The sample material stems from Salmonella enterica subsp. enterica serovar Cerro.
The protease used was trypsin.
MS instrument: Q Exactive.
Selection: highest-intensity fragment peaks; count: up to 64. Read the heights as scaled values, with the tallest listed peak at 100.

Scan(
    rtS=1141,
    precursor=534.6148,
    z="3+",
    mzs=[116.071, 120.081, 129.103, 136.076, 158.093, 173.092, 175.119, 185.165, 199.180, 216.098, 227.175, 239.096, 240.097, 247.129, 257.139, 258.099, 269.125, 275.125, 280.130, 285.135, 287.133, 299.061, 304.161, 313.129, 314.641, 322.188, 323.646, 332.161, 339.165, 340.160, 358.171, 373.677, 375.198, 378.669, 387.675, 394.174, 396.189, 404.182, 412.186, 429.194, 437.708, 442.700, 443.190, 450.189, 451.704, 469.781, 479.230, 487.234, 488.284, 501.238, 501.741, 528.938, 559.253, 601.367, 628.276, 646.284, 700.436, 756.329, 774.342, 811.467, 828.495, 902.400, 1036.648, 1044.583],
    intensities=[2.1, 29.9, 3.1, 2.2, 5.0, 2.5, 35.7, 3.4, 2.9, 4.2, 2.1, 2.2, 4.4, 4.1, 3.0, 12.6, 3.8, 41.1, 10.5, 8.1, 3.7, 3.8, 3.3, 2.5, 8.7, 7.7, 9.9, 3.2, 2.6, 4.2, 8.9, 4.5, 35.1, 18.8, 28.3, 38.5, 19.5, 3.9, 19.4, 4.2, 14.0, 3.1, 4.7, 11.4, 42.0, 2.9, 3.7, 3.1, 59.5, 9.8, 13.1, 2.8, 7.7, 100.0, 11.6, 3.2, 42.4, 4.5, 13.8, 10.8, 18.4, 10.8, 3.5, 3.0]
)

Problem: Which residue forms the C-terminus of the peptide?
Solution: R, arginine.

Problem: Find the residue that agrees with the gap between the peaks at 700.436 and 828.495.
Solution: The match is glutamine (Q): gap 128.059, residue mass 128.059.

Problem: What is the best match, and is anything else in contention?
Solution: HHHFSQQVLLAER, 0.99

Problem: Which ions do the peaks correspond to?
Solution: 601.367 y5; 488.284 y4; 700.436 y6; 451.704 b7 2+; 275.125 b2; 394.174 b3-H2O; 175.119 y1; 375.198 y3; 120.081 imm F; 387.675 b6 2+; 412.186 b3; 378.669 b6-H2O 2+; 828.495 y7; 774.342 b6; 628.276 b5-H2O; 902.400 b7; 811.467 y7-NH3; 280.130 b4 2+; 323.646 b5 2+; 501.238 b8 2+; 358.171 y3-NH3; 314.641 b5-H2O 2+; 285.135 int(HF); 559.253 b4; 158.093 y1-NH3; 443.190 b7-NH3 2+; 756.329 b6-H2O; 216.098 int(SQ); 247.129 a2; 287.133 y2-NH3; 304.161 y2; 646.284 b5; 442.700 b7-H2O 2+; 257.139 int(HF-CO); 199.180 int(LL-CO); 528.938 precursor-NH3 3+; 227.175 int(LL)

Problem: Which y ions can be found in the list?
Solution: y1, y2, y3, y4, y5, y6 and y7.

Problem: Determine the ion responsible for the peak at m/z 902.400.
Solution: mz=902.400; ion=b7; description=the first 7 residues (HHHFSQQ), charge 1+

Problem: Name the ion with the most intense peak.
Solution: Ion: y5. m/z: 601.367. Corresponds to the last 5 residues (LLAER), charge 1+.

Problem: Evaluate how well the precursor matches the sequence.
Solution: The computed m/z is 534.6147; the error is therefore +0.2 ppm.